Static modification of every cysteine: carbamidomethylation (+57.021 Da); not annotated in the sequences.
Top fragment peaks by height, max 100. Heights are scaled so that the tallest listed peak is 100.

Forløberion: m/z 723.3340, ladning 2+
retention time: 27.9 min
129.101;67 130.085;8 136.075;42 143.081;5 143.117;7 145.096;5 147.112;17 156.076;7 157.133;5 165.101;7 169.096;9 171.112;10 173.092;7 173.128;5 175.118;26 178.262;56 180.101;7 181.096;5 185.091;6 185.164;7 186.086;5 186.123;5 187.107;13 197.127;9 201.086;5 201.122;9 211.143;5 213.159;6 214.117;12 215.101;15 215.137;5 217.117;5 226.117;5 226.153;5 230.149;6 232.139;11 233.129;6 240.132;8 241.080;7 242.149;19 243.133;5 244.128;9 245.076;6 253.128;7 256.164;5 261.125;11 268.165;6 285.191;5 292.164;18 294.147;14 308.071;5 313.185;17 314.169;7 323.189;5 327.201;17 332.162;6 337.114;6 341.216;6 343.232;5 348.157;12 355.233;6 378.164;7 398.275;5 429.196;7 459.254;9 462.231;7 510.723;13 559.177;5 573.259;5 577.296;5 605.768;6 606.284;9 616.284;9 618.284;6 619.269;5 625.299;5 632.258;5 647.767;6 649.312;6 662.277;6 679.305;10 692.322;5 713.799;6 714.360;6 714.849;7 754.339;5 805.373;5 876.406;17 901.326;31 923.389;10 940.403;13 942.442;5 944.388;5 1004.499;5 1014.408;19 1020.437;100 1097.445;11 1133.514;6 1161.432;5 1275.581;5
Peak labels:
147.11	y1 +K
294.15	y2 +M[+15.9949]
625.30	y4 +W[+31.9898]L
754.34	y5 +E
940.40	y7 +AD
616.28	y9^2 +YK
215.10	b2 +VD
378.16	b3 +Y
577.30	b5 +KA
692.32	b6 +D
129.10	y1-18
130.09	y1-17
230.15	y2-64
343.23	y3-64
805.37	y6-64
876.41	y7-64
1004.50	y8-64
187.11	a2
136.08	immonium Y
Best candidate: VDYKADEW[+31.9898]LM[+15.9949]K
ID confidence: medium
Precursor neutral mass: 1444.653 Da

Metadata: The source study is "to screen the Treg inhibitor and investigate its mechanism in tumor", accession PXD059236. The sample was prepared from Homo sapiens. Recorded for this sample: strain: HEK293T expressing RUNX1-Clu-Myc; genotype: overexpression of RUNX1-Clu-Myc; treatment: MG132 then Lanatoside C; dose: MG132 5 µM; time: MG132 1 h, then Lanatoside C 6 h. The proteins had been digested by trypsin. Instrument: Orbitrap Fusion Lumos, HCD.